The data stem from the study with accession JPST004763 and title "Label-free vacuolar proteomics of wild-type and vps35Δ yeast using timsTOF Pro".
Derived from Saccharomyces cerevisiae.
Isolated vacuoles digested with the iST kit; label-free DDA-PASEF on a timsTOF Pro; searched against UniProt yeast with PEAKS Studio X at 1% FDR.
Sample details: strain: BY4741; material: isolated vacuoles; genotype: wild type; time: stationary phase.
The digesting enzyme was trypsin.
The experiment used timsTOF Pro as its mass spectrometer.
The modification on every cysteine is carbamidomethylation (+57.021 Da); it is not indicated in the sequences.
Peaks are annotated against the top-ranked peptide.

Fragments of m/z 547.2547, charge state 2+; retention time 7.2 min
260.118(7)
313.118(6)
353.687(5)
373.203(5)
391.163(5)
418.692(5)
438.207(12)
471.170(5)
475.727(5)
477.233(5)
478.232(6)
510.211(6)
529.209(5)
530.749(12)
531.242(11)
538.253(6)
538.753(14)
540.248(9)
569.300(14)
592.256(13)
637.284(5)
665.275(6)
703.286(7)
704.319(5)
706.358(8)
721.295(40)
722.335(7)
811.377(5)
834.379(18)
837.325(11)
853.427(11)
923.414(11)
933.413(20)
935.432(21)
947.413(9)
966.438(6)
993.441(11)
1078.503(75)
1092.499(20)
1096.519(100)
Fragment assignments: 477.233 y(5); 592.256 y(6) +D; 721.295 y(7) +E; 834.379 y(8) +L; 935.432 y(9) +T; 373.203 b(4); 947.413 b(10); 703.286 y(7)-H2O; 538.253 prec-H2O++
Possible sequences:
- SATLEDGTGDK (99%)
Formula: C43H72N12O21
Intensity explained: 22%
Backbone bonds with an ion: 6 of 10
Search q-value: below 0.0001
Protein match: Uncharacterized membrane protein YML131W (YML131W, Q03102)
Protein positions: 327-337